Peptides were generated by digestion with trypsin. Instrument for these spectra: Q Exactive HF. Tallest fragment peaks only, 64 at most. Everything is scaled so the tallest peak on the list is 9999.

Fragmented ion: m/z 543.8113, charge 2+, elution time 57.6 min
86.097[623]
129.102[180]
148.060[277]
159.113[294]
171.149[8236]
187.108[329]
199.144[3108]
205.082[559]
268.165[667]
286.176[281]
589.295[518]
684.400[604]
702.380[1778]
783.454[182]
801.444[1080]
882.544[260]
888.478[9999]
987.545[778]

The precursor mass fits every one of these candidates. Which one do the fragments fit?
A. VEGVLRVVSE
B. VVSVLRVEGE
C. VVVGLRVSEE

The answer is B. Ion types: b and y; matched: 2 for A, 10 for B and 4 for C.

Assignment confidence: 99%
Peak annotations: 888.48 is y8; 171.15 is a2; 199.14 is b2; 702.38 is y6; 801.44 is y7; 987.55 is y9; 268.17 is b3-H2O; 86.10 is L/I immonium; 205.08 is y2; 589.30 is y5; 187.11 is internal VS; 159.11 is internal VS-CO; 286.18 is b3; 148.06 is y1; 882.54 is b8